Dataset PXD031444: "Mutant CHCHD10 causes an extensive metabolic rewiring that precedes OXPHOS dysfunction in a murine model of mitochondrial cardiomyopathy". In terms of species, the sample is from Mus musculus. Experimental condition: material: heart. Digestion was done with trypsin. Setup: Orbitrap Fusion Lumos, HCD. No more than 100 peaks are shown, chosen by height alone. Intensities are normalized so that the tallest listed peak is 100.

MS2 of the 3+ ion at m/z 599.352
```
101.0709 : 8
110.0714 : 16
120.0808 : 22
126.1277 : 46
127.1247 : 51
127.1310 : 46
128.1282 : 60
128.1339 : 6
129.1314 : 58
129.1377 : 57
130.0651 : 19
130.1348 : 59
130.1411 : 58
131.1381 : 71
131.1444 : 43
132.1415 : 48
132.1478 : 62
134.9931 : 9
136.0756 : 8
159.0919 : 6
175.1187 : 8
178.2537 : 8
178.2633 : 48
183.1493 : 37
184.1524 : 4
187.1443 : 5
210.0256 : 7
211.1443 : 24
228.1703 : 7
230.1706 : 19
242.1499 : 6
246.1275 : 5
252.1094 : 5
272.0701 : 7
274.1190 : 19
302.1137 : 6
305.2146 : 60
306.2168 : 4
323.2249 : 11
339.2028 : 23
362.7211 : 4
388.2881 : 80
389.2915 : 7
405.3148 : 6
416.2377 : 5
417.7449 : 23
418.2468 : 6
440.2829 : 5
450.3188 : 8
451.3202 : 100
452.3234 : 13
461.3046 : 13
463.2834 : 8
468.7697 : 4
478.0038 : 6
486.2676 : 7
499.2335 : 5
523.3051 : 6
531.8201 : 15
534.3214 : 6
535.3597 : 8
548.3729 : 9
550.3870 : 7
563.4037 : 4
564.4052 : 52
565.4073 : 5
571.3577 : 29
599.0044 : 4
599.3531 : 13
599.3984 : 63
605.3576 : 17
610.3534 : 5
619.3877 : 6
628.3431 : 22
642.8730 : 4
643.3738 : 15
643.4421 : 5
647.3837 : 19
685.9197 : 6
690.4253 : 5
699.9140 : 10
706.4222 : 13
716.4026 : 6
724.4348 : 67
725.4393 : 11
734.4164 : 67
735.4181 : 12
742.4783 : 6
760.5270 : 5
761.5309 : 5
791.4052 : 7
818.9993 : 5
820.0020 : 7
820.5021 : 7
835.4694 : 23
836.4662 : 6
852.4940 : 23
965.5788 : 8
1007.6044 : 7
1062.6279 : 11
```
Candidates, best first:
* DWK(+304.21)PLQC(+57.02)LK(+304.21) (0.99)
Mods: a TMTpro tag on K3, carbamidomethylation on C7 and a TMTpro tag on K9
Calculated mass: 1795.0312 Da
Matched intensity: 63%
Bonds covered: 7 of 8
Peak identities: 451.32 -> y1; 564.41 -> y2; 724.43 -> y3; 362.72 -> y3(2+); 852.49 -> y4; 965.58 -> y5; 1062.63 -> y6; 531.82 -> y6(2+); 302.11 -> b2; 734.42 -> b3; 416.24 -> b4(2+); 835.47 -> y4-NH3; 523.31 -> y6-NH3(2+); 716.40 -> b3-H2O; 274.12 -> a2; 706.42 -> a3; 599.35 -> parent(3+); 339.20 -> PLQ internal; 499.23 -> PLQC(+57.02) internal; 643.44 -> K(+304.21)PL internal; 101.07 -> imm(Q); 159.09 -> imm(W); 305.21 -> whole tag; 126.13 -> tag reporter; 127.12 -> tag reporter; 127.13 -> tag reporter; 128.13 -> tag reporter; 128.13 -> tag reporter; 129.13 -> tag reporter; 129.14 -> tag reporter; 130.13 -> tag reporter; 130.14 -> tag reporter; 131.14 -> tag reporter; 131.14 -> tag reporter; 132.14 -> tag reporter; 132.15 -> tag reporter; 306.22 -> whole tag iso1; 452.32 -> y1 iso1; 565.41 -> y2 iso1; 725.44 -> y3 iso1; 735.42 -> b3 iso1; 836.47 -> y4-NH3 iso1